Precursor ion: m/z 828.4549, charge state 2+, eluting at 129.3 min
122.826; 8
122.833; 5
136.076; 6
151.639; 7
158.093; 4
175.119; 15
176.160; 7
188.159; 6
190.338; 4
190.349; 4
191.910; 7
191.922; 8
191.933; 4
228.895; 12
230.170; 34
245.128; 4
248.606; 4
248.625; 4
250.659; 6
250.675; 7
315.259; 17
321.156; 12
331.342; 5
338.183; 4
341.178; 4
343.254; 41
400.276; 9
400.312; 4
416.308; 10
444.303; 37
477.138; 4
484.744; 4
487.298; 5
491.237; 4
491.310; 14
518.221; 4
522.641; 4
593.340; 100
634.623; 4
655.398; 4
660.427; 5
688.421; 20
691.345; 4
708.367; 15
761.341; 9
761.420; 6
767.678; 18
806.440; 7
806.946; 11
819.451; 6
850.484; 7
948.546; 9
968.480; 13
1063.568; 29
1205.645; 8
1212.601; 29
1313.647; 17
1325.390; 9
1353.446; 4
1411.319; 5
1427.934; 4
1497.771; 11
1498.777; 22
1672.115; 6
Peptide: (+229.16)-LTPFPYN(+0.98)AAIYR (0.99)
Modified residues: a TMT 6/10/11-plex tag on the N-terminus and deamidation on N7; Calculated monoisotopic mass: 1654.8922 Da; Backbone bonds with an ion: 8 of 11; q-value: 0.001; Neutral mass: 1654.895 Da; Order not fixed by the main ion series: P3-F4, P5-Y6
Fragment assignments: 175.119 (y1) | 338.183 (y2) | 593.340 (y5) | 708.367 (y6) | 968.480 (y8) | 484.744 (y8++) | 1212.601 (y10) | 1313.647 (y11) | 343.254 (b1) | 444.303 (b2) | 688.421 (b4) | 948.546 (b6) | 1063.568 (b7) | 1205.645 (b9) | 158.093 (y1-NH3) | 321.156 (y2-NH3) | 691.345 (y6-NH3) | 315.259 (a1) | 416.308 (a2) | 660.427 (a4) | 819.451 (prec-H2O++) | 245.128 (int(PF)) | 518.221 (int(PYN(+0.98)AA)) | 136.076 (imm(Y)) | 230.170 (intact tag)

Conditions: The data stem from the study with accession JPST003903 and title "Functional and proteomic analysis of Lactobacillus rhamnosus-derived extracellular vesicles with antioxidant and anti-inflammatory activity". Species: Lacticaseibacillus rhamnosus. Experimental condition: strain: BS-Pro-8 (KCTC 15876BP); material: bacterial vesicles (extracellular vesicles and cell-derived vesicles, pooled); method: TMT 6-plex, nano-LC C18, Orbitrap Exploris 480; tmt channels: extracellular vesicles and cell-derived vesicles. Digestion: trypsin. Ions fragmented via HCD.